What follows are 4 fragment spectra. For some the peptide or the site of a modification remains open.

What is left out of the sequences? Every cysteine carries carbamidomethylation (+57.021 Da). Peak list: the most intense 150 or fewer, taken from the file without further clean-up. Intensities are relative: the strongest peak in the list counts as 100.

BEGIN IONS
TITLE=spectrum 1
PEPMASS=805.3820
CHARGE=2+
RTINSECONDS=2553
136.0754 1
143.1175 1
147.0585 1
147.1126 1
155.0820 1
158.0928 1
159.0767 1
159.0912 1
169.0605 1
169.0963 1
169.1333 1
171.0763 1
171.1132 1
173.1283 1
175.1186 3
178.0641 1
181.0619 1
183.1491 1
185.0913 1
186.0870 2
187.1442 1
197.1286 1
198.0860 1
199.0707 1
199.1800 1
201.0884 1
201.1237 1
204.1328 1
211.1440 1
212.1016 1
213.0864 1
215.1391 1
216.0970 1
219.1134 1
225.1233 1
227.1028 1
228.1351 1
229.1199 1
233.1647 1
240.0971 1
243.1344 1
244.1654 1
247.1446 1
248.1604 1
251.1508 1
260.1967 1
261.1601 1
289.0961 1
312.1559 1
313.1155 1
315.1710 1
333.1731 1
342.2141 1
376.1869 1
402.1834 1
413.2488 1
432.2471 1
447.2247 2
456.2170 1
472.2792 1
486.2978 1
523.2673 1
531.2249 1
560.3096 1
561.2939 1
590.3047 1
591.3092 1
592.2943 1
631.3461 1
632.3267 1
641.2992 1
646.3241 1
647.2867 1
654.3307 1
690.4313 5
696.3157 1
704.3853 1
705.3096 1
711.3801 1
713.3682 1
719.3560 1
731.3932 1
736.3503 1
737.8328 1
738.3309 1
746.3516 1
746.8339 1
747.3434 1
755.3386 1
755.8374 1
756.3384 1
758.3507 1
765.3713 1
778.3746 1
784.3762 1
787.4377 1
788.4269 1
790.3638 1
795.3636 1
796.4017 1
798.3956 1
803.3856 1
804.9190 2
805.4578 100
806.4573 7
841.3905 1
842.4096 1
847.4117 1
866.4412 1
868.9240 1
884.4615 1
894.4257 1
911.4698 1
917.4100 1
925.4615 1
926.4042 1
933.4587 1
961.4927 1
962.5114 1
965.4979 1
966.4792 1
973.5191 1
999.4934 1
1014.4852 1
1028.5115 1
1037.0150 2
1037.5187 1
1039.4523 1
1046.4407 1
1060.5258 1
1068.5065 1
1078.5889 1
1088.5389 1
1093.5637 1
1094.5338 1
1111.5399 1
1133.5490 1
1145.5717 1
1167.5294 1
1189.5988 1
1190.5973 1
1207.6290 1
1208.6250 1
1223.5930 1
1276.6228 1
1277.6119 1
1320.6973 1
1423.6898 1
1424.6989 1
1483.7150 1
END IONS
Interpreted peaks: nothing assigned
Sequence: unknown

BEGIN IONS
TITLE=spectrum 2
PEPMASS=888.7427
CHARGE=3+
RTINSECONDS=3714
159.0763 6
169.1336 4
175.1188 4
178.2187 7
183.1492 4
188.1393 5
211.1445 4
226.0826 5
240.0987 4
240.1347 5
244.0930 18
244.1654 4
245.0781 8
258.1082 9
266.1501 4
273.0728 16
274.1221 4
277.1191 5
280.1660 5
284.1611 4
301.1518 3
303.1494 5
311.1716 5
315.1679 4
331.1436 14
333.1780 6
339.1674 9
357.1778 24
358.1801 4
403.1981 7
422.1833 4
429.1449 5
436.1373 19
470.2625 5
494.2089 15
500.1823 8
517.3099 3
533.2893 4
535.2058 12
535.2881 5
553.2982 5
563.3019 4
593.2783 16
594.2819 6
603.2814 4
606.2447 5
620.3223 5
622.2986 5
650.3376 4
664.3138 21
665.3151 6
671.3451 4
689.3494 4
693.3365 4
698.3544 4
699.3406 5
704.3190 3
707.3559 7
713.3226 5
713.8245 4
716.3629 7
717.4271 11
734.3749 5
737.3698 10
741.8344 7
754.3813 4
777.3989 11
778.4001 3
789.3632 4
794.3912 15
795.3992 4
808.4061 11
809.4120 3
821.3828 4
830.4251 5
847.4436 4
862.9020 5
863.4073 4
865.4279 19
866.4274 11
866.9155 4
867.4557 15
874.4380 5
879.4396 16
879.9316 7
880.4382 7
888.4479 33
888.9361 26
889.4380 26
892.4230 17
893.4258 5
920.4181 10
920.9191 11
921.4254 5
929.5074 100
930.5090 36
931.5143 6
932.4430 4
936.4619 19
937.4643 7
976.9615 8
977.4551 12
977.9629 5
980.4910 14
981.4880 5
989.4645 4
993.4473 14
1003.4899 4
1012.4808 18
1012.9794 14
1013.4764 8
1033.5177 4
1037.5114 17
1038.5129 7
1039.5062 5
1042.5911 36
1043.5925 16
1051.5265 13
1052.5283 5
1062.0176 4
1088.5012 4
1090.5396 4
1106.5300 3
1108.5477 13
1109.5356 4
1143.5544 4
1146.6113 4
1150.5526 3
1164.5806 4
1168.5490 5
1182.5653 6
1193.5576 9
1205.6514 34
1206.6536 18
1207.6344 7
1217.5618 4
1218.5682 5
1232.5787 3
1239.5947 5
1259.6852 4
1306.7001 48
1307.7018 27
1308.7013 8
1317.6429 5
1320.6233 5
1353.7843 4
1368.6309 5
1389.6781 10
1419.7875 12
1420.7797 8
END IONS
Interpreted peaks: nothing assigned
Sequence: no reliable match

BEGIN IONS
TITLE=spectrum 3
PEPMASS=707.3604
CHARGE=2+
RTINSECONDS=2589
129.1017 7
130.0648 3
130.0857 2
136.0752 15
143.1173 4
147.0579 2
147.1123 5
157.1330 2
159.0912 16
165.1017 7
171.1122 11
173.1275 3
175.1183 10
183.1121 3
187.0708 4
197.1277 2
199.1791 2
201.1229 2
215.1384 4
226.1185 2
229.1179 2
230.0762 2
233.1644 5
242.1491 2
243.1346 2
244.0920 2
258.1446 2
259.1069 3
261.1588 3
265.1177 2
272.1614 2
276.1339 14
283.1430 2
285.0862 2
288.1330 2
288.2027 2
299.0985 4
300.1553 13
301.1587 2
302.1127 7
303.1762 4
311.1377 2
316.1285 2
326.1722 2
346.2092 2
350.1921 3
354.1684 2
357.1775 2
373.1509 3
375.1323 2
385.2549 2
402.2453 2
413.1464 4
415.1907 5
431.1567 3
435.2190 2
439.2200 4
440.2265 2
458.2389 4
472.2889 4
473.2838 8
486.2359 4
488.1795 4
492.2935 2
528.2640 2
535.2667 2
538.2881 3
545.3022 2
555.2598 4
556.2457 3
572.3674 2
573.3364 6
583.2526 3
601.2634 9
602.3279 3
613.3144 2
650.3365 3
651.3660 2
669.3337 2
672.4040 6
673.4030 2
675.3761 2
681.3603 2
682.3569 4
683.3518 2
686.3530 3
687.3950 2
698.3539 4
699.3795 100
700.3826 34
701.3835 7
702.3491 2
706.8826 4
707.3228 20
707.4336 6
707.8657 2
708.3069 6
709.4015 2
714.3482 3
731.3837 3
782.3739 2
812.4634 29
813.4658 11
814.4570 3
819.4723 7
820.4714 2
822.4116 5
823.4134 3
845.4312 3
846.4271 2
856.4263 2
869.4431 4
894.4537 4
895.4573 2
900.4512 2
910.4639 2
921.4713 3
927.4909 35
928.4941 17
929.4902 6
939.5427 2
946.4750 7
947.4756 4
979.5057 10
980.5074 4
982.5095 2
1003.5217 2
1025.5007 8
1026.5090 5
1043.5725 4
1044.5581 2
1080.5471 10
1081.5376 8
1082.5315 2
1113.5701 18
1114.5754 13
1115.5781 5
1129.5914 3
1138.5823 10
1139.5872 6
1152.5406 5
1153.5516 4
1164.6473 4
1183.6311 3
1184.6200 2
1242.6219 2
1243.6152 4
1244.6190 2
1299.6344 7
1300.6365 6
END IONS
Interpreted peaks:
ion	m/z
imm. Y	136.0752
a2	143.1173
b2	171.1122
y1	175.1183
y2	288.2027
y3	385.2549
b4	435.2190
y4	472.2889
y5	573.3364
y10-H2O++	613.3144
y6	672.4040
y6 isotope	673.4030
parent-H2O++	698.3539
y7	819.4723
y7 isotope	820.4714
y8	979.5057
y8 isotope	980.5074
y9	1080.5471
y10	1243.6152
y10 isotope	1244.6190
Sequence: GLYTCFVTSPIR
ID confidence: fairly high
Competing matches: -
Probable second peptide in the scan: LGEWDLPEAVQR (2+, m/z 706.86): b3 300.1553, y2 303.1762, y3 402.2453, y4 473.2838, b4 486.2359, b5 601.2634, y5 602.3279, y6 699.3795, b6 714.3482, y7 812.4634, y8 927.4909, y9 1113.5701, y11 1299.6344

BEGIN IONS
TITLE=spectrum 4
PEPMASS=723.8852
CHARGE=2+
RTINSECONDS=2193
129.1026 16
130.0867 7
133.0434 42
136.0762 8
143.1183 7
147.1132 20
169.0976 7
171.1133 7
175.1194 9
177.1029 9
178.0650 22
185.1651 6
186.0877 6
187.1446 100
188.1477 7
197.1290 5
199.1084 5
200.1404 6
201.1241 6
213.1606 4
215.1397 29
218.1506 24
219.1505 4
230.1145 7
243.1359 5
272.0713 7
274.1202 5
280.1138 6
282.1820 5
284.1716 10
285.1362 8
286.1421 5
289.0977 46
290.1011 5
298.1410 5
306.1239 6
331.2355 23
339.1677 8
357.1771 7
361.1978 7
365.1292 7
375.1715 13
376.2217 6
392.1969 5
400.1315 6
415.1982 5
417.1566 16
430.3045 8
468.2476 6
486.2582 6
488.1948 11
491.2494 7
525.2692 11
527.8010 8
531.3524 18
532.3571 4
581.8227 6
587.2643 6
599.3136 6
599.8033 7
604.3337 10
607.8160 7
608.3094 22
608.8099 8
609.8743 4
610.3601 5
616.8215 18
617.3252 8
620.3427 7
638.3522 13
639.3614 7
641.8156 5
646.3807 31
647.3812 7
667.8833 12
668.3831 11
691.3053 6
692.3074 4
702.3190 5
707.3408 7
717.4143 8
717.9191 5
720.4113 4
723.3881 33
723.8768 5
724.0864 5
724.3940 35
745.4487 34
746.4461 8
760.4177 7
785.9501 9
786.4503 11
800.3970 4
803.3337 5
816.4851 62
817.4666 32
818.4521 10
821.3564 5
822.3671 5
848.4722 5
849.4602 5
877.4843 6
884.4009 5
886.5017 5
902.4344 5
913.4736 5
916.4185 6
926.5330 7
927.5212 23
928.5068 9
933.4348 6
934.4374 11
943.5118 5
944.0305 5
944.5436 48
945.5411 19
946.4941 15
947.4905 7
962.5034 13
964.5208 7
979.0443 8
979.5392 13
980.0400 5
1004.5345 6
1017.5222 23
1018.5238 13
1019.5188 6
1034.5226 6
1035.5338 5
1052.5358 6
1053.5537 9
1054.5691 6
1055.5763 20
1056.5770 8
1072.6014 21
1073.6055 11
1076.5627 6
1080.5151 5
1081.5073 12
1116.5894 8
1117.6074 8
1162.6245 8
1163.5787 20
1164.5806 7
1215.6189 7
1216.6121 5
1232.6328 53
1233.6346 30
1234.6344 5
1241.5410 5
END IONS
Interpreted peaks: nothing assigned
Sequence: no peptide assigned

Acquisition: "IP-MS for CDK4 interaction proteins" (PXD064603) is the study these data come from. The sample was prepared from Homo sapiens. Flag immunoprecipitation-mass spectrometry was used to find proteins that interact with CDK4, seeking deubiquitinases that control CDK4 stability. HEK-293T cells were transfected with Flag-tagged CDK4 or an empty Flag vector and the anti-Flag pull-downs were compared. Sample details: strain: HEK-293T; material: cells; genotype: Flag empty vector; treatment: anti-Flag immunoprecipitation; time: 48 h after transfection; extract: Flag M2-agarose pull-down, SDS-PAGE. Digestion protease: trypsin. Fragmentation by HCD; spectra measured on Orbitrap Fusion Lumos.